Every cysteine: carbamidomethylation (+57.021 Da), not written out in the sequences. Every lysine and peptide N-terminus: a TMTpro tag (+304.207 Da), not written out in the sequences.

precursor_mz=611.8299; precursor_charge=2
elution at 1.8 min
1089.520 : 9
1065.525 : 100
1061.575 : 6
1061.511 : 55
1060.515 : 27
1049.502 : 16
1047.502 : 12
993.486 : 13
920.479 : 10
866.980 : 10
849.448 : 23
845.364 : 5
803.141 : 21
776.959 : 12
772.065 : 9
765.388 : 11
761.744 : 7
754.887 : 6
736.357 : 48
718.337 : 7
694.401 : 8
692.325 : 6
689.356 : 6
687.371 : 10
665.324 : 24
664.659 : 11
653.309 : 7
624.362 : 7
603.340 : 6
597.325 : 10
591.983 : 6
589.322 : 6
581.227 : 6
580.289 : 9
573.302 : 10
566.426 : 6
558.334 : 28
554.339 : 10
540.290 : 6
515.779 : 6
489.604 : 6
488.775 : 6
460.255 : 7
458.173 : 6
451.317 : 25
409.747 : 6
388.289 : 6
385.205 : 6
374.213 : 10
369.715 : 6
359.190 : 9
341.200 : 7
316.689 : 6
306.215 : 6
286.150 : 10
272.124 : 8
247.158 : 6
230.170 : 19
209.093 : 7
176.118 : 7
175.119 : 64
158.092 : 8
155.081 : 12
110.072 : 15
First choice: CAEIAAQR (0.95)
Elemental formula: C44[13C]7H88N14[15N]2O16S | Theoretical neutral mass: 1221.6460 Da | Bond coverage: 5 of 7 | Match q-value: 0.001 | Organism: Homo sapiens | Residues whose order the peaks leave open: C1-A2, I4-A5
Fragment assignments: 158.092 = y1-NH3, 175.119 = y1, 286.150 = y2-NH3, 374.213 = y3, 385.205 = internal-AEIA, 558.334 = y5, 665.324 = b3, 687.371 = y6, 849.448 = b5, 920.479 = b6

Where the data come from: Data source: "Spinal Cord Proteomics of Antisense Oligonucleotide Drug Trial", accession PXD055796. Species: Homo sapiens. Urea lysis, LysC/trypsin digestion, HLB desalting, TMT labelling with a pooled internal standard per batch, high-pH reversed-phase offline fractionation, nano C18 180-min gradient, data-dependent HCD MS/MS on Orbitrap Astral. Experimental condition: run type: fraction series; material: spinal cord tissue; extract: high-pH reversed-phase peptide fraction; fraction: 57. Cleaved with trypsin. Note that the data were acquired on Orbitrap Astral with HCD fragmentation.